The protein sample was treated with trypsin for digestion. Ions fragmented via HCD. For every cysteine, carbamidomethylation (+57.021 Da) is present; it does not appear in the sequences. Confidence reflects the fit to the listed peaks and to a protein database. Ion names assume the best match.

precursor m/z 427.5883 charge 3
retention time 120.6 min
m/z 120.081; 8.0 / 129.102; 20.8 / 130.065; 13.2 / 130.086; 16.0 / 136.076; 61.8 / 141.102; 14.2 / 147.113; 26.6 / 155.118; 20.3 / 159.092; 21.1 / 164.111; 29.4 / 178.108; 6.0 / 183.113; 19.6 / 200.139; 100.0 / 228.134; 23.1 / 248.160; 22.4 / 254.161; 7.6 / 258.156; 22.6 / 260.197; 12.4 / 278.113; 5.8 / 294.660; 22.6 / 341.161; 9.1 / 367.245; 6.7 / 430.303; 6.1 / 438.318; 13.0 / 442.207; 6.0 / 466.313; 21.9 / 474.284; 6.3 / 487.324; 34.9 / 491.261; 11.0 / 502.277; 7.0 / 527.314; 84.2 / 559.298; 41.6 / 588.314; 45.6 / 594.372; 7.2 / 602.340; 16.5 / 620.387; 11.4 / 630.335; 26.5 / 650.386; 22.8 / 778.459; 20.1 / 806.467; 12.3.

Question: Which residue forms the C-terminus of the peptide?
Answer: Lysine, written K.

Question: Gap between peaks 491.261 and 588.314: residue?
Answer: Gap 97.053: proline (P), residue mass 97.053.

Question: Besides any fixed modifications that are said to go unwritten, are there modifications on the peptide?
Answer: No.

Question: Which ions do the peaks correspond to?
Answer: 129.10 y1-H2O; 130.09 y1-NH3; 147.11 y1; 159.09 W immonium; 200.14 a2; 228.13 b2; 248.16 y2; 254.16 PR internal; 294.66 y5^2; 341.16 PGW internal; 367.25 IPR internal; 442.21 PGWT internal; 466.31 PRLV internal; 491.26 y4; 527.31 y9^2; 588.31 y5; 594.37 b5; 620.39 PRLVPG internal

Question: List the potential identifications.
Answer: NIPRLVPGWTK (very strong, 99%)

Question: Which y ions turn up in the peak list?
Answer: y1, y2, y4, y5 and y9.